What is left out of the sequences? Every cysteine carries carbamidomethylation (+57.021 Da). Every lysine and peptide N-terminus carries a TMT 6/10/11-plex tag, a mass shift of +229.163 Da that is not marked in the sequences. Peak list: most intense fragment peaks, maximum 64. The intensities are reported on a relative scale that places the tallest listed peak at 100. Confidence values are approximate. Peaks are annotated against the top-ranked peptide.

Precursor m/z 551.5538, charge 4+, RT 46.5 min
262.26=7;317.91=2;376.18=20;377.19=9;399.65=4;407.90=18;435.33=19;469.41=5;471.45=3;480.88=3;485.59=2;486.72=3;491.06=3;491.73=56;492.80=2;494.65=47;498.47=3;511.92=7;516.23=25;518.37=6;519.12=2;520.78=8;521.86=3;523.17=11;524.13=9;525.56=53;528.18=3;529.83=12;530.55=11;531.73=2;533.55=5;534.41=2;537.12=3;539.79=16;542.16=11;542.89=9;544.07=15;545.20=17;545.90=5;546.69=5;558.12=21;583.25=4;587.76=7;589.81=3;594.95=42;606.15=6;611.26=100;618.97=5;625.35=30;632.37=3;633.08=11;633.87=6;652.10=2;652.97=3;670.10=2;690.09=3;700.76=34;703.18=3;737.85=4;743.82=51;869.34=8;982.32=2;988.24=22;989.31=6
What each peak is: y1 376.18 | y9 2+ 611.26 | y9 3+ 407.90 | y15 3+ 625.35 | b6 2+ 435.33 | y3 or b10 2+ 633.08
Match: TEPLQALPEGPAHCPK [95%]
Mods: only the fixed ones; Chemical formula: C92[13C]8H161N23[15N]2O28S; Precursor mass error: -0.5 ppm; Share of listed intensity explained: 24%; Backbone bonds with an ion: 4 of 15; Protein: Protein dispatched homolog 2 (Disp2, Q8CIP5); Taxon: Mus musculus; Precursor neutral mass: 2202.186 Da

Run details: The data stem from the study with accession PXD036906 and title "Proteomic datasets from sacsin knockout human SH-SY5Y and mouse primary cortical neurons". Species of origin: Mus musculus. The peptides come from proteins digested with trypsin. Fragmentation technique: CID. The fragment scans are low resolution (about ±0.5 m/z).